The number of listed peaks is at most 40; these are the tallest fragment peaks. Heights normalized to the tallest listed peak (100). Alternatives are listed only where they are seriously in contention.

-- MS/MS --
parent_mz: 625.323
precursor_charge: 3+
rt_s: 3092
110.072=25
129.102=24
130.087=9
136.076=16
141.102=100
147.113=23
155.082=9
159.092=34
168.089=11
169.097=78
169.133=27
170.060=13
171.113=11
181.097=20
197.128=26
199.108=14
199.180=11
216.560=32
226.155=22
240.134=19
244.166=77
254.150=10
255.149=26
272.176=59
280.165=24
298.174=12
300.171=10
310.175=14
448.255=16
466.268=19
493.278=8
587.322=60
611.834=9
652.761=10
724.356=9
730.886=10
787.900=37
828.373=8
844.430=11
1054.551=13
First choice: WINATDPSARTLTHYK - 0.90
Calculated monoisotopic mass: 1872.9482 Da | Intensity explained: 34% | Bonds covered: 6 of 15 | Protein match: Asparagine synthetase [glutamine-hydrolyzing] (Asns, Q61024) | Measured neutral mass: 1872.947 Da
What each peak is:
147.113 y1
310.175 y2
587.322 y10^2
730.886 y13^2
787.900 y14^2
844.430 y15^2
300.171 b2
129.102 y1-18
130.087 y1-17
272.176 a2
110.072 H immonium
136.076 Y immonium
159.092 W immonium

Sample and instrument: Organism of origin: Mus musculus. Experimental condition: strain: C57BL/10J; extract: SDS lysate, MED FASP LysC and trypsin digest. Digestion protease: trypsin. MS2 spectra: HCD, acquired on Q Exactive HF.